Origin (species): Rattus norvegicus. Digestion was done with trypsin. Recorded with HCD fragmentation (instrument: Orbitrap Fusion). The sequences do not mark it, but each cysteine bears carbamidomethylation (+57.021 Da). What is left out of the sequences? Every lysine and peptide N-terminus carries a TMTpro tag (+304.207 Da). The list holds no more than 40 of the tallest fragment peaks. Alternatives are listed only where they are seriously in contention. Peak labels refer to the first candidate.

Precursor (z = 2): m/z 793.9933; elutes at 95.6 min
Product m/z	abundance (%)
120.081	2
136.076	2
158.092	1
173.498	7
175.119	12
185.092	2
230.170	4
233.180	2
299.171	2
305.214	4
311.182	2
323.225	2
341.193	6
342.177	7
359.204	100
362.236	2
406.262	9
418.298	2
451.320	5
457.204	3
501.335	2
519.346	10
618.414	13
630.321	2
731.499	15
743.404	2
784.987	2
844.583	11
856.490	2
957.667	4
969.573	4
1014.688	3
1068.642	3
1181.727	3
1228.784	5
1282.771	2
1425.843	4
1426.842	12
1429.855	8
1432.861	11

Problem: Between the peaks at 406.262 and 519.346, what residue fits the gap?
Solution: That is a gap of 113.084, so it matches leucine or isoleucine (L/I) (residue mass 113.084).

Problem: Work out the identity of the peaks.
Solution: [(175.119, "y1"), (359.204, "y3"), (630.321, "y6"), (743.404, "y7"), (856.490, "y8"), (969.573, "y9"), (1068.642, "y10"), (1181.727, "y11"), (406.262, "b1"), (519.346, "b2"), (618.414, "b3"), (731.499, "b4"), (844.583, "b5"), (957.667, "b6"), (1014.688, "b7"), (1228.784, "b9"), (158.092, "y1-NH3"), (341.193, "y3-H2O"), (342.177, "y3-NH3"), (457.204, "y4-NH3"), (501.335, "b2-H2O"), (784.987, "p-H2O++"), (185.092, "int PS"), (305.214, "whole tag")]

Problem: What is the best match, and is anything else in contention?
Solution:
  TLVLLLGVDPSR (very strong)

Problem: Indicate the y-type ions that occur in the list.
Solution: y1, y3, y6, y7, y8, y9, y10 and y11.

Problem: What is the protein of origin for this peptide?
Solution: Serine/threonine-protein kinase mTOR (Mtor, P42346), residues 1672 to 1683.